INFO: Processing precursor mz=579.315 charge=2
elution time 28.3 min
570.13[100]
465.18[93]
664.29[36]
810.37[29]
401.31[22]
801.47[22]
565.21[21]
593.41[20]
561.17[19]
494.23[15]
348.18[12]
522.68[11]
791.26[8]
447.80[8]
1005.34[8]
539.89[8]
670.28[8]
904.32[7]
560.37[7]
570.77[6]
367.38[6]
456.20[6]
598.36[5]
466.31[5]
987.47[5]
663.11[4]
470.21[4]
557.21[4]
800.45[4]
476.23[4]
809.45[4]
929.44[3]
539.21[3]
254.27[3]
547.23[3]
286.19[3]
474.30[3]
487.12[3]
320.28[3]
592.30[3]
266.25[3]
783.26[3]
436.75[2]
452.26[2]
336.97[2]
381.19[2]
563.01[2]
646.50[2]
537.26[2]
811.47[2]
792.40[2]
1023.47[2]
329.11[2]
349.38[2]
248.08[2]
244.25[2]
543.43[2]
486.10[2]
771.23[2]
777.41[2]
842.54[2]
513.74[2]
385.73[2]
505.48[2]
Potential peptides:
1) LDGAHAPELTK[+6.0201]	0.99
Mods: a heavy SILAC label on K11; Monoisotopic mass: 1156.6184 Da; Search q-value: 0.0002; Organism: Mus musculus; Measured neutral mass: 1156.615 Da; Order not fixed by the main ion series: P7-E8
Assignments:
570.13[100] (precursor-H2O++)
465.18[93] (y9++)
664.29[36] (y6)
810.37[29] (unknown)
401.31[22] (y7++)
801.47[22] (y7)
565.21[21] (b6)
593.41[20] (y5)
561.17[19] (unknown)
494.23[15] (b5)
348.18[12] (unknown)
522.68[11] (y10++)
791.26[8] (b8)
447.80[8] (unknown)
1005.34[8] (b10)
539.89[8] (unknown)
670.28[8] (unknown)
904.32[7] (b9)
560.37[7] (unknown)
570.77[6] (unknown)
367.38[6] (y3)
456.20[6] (unknown)
598.36[5] (unknown)
466.31[5] (unknown)
987.47[5] (b10-H2O)
663.11[4] (unknown)
470.21[4] (unknown)
557.21[4] (unknown)
800.45[4] (unknown)
476.23[4] (b5-H2O)
809.45[4] (unknown)
929.44[3] (y9)
539.21[3] (unknown)
254.27[3] (y2)
547.23[3] (b6-H2O)
286.19[3] (b3)
474.30[3] (unknown)
487.12[3] (unknown)
320.28[3] (unknown)
592.30[3] (unknown)
266.25[3] (unknown)
783.26[3] (unknown)
436.75[2] (unknown)
452.26[2] (unknown)
336.97[2] (unknown)
381.19[2] (unknown)
563.01[2] (unknown)
646.50[2] (unknown)
537.26[2] (a6)
811.47[2] (unknown)
792.40[2] (b8 13C)
1023.47[2] (unknown)
329.11[2] (a4)
349.38[2] (unknown)
248.08[2] (unknown)
244.25[2] (unknown)
543.43[2] (unknown)
486.10[2] (unknown)
771.23[2] (unknown)
777.41[2] (unknown)
842.54[2] (unknown)
513.74[2] (unknown)
385.73[2] (unknown)
505.48[2] (unknown)

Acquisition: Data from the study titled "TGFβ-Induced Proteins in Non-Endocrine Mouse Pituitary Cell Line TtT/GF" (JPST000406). The material is from Mus musculus. enzyme=trypsin. Which instrument? LTQ Orbitrap. Fragments were measured at unit resolution, so match them within 0.5 m/z.